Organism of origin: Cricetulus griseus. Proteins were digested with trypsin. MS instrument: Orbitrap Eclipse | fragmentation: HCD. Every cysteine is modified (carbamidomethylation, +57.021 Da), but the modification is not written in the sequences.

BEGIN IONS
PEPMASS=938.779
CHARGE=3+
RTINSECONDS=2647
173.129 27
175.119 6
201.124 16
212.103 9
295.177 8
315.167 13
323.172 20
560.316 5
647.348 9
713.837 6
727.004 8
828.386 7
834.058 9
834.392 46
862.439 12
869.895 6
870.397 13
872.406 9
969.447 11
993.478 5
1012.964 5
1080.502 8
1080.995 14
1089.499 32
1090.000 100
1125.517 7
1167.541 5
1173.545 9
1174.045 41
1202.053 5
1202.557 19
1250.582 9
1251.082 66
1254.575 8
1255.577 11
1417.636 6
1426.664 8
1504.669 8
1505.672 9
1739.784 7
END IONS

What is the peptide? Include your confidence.
SINPGPAPGSPTPHSYSSSMSQSGSQLR, 99%

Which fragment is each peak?
173.129: a2, 175.119: y1, 201.124: b2, 315.167: b3, 323.172: internal PGPA, 560.316: y5, 647.348: y6, 834.058: y25^3+, 862.439: y8, 869.895: y16^2+, 993.478: y9, 1080.502: y10, 1080.995: y21-NH3^2+, 1089.499: y21^2+, 1167.541: y11, 1173.545: y23^2+, 1202.053: y24^2+, 1250.582: y25^2+, 1254.575: y12, 1255.577: y12 M+1, 1417.636: y13, 1504.669: y14, 1505.672: y14 M+1